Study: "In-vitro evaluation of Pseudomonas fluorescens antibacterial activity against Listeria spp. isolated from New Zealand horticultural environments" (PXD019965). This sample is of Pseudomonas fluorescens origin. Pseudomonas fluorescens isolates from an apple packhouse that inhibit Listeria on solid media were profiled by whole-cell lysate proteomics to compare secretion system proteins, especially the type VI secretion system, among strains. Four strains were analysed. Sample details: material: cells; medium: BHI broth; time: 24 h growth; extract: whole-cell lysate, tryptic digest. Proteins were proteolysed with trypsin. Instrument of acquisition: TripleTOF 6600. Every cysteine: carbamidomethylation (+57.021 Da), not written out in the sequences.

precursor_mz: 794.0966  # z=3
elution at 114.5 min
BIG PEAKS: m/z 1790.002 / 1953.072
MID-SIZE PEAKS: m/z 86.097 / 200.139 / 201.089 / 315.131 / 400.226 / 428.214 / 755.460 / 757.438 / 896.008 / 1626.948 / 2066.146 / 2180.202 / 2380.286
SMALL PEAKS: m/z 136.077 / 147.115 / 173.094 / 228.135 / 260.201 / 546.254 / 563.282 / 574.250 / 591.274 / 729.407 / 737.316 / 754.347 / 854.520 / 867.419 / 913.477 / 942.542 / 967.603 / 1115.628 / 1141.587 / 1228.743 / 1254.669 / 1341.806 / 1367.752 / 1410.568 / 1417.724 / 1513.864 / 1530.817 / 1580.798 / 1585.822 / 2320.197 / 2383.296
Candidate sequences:
1. AENIYYIGDLIQRTEVELLK | 99%
Mods: none
Mass error: -0.3 ppm
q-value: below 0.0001
Source protein: DNA-directed RNA polymerase subunit alpha (rpoA, Q3K612)
Taxon: Pseudomonas fluorescens
Order taken from the database: A1-E2, G8-D9, Q12-L18
Fragment annotation: y_16 = 1953.072; y_15 = 1790.002; y_18 = 2180.202; parent = 2380.286; b_3 = 315.131; y_13^2 = 757.438; b_4 = 428.214; y_14 = 1626.948; int. NI-CO = 200.139; L/I immonium = 86.097; y_17 = 2066.146; b_2 = 201.089; y_13 = 1513.864; b_5 = 591.274; a_2 = 173.094; Y immonium = 136.077; b_6 = 754.347; y_1 = 147.115; b_7 = 867.419; b_5-NH3 = 574.250; int. NI = 228.135; y_10 = 1228.743; y_11 = 1341.806; y_2 = 260.201; y_9 = 1115.628; a_5 = 563.282; b_6-NH3 = 737.316